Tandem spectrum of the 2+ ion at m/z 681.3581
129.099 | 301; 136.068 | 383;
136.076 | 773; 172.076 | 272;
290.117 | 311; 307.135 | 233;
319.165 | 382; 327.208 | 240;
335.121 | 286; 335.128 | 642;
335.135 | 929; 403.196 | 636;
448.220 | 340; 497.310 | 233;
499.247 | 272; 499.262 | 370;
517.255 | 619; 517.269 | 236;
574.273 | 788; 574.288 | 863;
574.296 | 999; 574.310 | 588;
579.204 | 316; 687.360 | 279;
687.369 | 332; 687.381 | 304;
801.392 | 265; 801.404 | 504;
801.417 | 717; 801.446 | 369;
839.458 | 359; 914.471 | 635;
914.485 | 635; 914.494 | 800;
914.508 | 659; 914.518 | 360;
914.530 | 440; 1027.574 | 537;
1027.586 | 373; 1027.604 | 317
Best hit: GNYLLNIGPTKDG (confidence 99%)
Formula: C60H96N16O20
Theoretical neutral mass: 1360.6987 Da
Cleavages seen: 8 of 12
Measured neutral mass: 1360.702 Da
Peaks accounted for: 319.165 y3 +KDG; 517.255 y5 +PT; 574.288 y6 +G; 687.369 y7 +I; 801.404 y8 +N; 914.494 y9 +L; 1027.574 y10 +L; 172.076 b2 +GN; 335.135 b3 +Y; 448.220 b4 +L; 403.196 y4-NH3; 499.247 y5-H2O; 307.135 a3; 327.208 internal PTK; 136.076 immonium Y

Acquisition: Sample source (organism): Homo sapiens. Experimental condition: run type: fraction series; strain: IHW09060; material: HLA-homozygous B lymphoblastoid cells; medium: RPMI with 15% fetal bovine serum and sodium pyruvate; extract: HLA-DQ-bound peptides (SPVL3 antibody affinity eluate); fraction: RP-HPLC fraction 21. Was there a digestion step? No, the peptides were measured without protease treatment. Data acquired on TripleTOF 5600.